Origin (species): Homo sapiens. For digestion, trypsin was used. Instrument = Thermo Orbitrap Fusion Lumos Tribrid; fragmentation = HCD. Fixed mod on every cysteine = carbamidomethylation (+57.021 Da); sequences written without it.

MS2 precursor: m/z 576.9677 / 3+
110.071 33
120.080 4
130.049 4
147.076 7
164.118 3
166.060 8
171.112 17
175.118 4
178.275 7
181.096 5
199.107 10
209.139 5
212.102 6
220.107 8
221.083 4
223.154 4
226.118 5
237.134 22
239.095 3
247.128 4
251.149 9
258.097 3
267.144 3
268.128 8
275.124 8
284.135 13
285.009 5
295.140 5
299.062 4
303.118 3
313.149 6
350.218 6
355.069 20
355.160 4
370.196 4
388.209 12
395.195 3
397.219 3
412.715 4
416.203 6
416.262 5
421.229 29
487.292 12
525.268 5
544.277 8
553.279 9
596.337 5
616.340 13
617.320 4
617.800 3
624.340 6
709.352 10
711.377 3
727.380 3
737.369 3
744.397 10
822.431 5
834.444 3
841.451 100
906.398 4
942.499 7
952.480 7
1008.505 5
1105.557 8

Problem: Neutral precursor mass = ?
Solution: 1727.881 Da, which is the difference m/z − 1.00728 multiplied by 3.

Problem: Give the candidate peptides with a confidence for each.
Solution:
  VHIHHPPEASVQIHQ - 99%

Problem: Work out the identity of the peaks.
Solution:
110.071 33 imm. H
120.080 4 ?
130.049 4 y1-NH3
147.076 7 y1
164.118 3 ?
166.060 8 ?
171.112 17 ?
175.118 4 ?
178.275 7 ?
181.096 5 ?
199.107 10 ?
209.139 5 a2
212.102 6 ?
220.107 8 ?
221.083 4 ?
223.154 4 ?
226.118 5 ?
237.134 22 b2
239.095 3 ?
247.128 4 ?
251.149 9 ?
258.097 3 ?
267.144 3 ?
268.128 8 ?
275.124 8 ?
284.135 13 y2
285.009 5 ?
295.140 5 ?
299.062 4 ?
303.118 3 ?
313.149 6 ?
350.218 6 b3
355.069 20 ?
355.160 4 ?
370.196 4 ?
388.209 12 internal-HIH
395.195 3 ?
397.219 3 y3
412.715 4 ?
416.203 6 ?
416.262 5 ?
421.229 29 ?
487.292 12 ?
525.268 5 internal-HIHH
544.277 8 b10-H2O++
553.279 9 b10++
596.337 5 a5
616.340 13 ?
617.320 4 ?
617.800 3 ?
624.340 6 b5
709.352 10 ?
711.377 3 y6
727.380 3 ?
737.369 3 ?
744.397 10 ?
822.431 5 ?
834.444 3 ?
841.451 100 ?
906.398 4 ?
942.499 7 ?
952.480 7 ?
1008.505 5 y9
1105.557 8 b10